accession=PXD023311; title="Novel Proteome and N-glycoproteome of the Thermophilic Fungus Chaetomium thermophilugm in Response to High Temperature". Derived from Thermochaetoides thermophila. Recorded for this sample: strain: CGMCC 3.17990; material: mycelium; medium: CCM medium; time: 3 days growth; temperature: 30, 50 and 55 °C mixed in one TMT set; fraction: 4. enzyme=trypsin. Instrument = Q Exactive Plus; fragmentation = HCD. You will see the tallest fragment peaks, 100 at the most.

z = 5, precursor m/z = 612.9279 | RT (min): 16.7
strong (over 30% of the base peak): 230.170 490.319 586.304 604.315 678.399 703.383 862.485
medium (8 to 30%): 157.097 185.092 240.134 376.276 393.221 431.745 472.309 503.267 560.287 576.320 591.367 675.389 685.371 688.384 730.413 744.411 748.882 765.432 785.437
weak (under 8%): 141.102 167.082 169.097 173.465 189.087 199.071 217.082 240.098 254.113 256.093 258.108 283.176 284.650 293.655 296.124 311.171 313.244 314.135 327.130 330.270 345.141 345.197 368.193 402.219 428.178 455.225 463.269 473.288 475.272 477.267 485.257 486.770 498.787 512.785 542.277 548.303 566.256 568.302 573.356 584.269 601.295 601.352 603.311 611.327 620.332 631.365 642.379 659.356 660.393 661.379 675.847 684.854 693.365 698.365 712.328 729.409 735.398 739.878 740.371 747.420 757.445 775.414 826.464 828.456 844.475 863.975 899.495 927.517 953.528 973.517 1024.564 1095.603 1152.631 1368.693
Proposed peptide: [TMT6plex]-DGTTVPSENK[TMT6plex]PAAAGSEQPSSTNK[TMT6plex] [99%]
Modified residues: a TMT 6/10/11-plex tag on the N-terminus, a TMT 6/10/11-plex tag on K10 and a TMT 6/10/11-plex tag on K24
Molecular formula: C120[13C]12H217N32[15N]3O47
Error: +1.7 ppm
Bond coverage: 15 of 23
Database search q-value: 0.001
From protein: Alpha-1,2-mannosyltransferase-like protein (CTHT_0037130, G0S7Q1)
Taxon: Chaetomium thermophilum
Measured neutral mass: 3059.603 Da
Order not shown by the fragments: P6-K10, P11-A12, G15-Q18
Identified fragments:
m/z 141.102: internal PA-CO
m/z 157.097: internal PS-CO
m/z 167.082: internal PS-H2O
m/z 169.097: internal PA
m/z 185.092: internal PS
m/z 189.087: internal ST
m/z 199.071: internal SE-H2O
m/z 217.082: internal SE
m/z 230.170: tag ion
m/z 240.098: internal EQ-H2O
m/z 240.134: internal PAA
m/z 258.108: internal EQ
m/z 296.124: internal PSE-H2O
m/z 311.171: internal PAAA
m/z 314.135: internal PSE
m/z 327.130: internal SEQ-H2O
m/z 345.141: internal SEQ
m/z 345.197: b1
m/z 368.193: internal PAAAG
m/z 376.276: y1
m/z 402.219: b2
m/z 428.178: internal PSEN
m/z 431.745: y6 2+
m/z 455.225: internal PAAAGS
m/z 472.309: y2-H2O
m/z 473.288: y2-NH3
m/z 475.272: a3
m/z 485.257: b3-H2O
m/z 486.770: y7-H2O 2+
m/z 490.319: y2
m/z 503.267: b3
m/z 573.356: y3-H2O
m/z 576.320: a4
m/z 586.304: b4-H2O
m/z 591.367: y3
m/z 601.352: internal ENK[TMT6plex]
m/z 604.315: b4
m/z 660.393: y4-H2O
m/z 661.379: y4-NH3
m/z 675.389: a5
m/z 678.399: y4
m/z 685.371: b5-H2O
m/z 688.384: internal SENK[TMT6plex]
m/z 703.383: b5
m/z 735.398: b10-H2O 2+
m/z 744.411: b10 2+
m/z 747.420: y5-H2O
m/z 765.432: y5
m/z 785.437: internal PSENK[TMT6plex]
m/z 828.456: b12 2+
m/z 844.475: y6-H2O
m/z 862.485: y6
m/z 863.975: b13 2+
m/z 899.495: b14 2+
m/z 973.517: y7-NH3